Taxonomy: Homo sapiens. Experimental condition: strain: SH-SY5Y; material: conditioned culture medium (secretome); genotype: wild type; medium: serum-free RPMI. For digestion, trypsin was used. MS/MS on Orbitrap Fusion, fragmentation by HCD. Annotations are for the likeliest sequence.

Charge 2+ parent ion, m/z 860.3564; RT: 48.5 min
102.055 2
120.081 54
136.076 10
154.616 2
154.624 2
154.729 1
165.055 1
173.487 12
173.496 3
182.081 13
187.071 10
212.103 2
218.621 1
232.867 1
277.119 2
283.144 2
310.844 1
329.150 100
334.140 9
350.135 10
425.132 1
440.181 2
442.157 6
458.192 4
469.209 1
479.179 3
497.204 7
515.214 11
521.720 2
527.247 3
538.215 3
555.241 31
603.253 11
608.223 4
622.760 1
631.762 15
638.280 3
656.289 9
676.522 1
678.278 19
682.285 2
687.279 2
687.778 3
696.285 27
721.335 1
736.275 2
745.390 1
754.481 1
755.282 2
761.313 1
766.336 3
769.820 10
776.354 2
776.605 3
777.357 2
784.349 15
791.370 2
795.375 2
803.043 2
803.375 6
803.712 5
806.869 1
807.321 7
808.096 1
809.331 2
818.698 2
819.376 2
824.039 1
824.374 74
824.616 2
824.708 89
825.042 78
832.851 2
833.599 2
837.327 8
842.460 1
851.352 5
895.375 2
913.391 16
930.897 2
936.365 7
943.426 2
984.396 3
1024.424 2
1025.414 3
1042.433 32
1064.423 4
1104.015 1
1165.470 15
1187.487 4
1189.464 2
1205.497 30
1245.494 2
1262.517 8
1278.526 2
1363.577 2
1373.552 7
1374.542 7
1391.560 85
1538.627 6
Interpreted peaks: imm. E (102.055) | imm. F (120.081) | imm. Y (136.076) | y1 (182.081) | int. GE (187.071) | b2 (212.103) | int. EF (277.119) | y2 (329.150) | int. GEF (334.140) | int. EYG (350.135) | b4-NH3 (425.132) | y3-H2O (440.181) | b4 (442.157) | y3 (458.192) | int. EEYG (479.179) | y4-H2O (497.204) | y4 (515.214) | a5 (527.247) | b5-NH3 (538.215) | b5 (555.241) | b6-H2O (638.280) | b6 (656.289) | y5 (678.278) | b7-H2O (766.336) | b7 (784.349) | y6 (807.321) | parent-H2O 2+ (851.352) | b8-H2O (895.375) | b8 (913.391) | y7 (936.365) | b9-H2O (1024.424) | b9-NH3 (1025.414) | b9 (1042.433) | y8 (1064.423) | y9 (1165.470) | b10-H2O (1187.487) | b10 (1205.497) | b11-NH3 (1245.494) | b11 (1262.517) | b12-H2O (1373.552) | b12-NH3 (1374.542) | b12 (1391.560) | b13 (1538.627)
Peptide call: NPDDITQEEYGEFY
Match confidence: 95%
Chemical formula: C76H102N16O30; Calculated mass: 1718.6948 Da; Intensity explained: 58%; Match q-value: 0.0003; From protein: Heat shock protein HSP 90-beta (HSP90AB1, P08238); Location: 292-305; Protein's organism: Homo sapiens; Specificity: one end was not made by the enzyme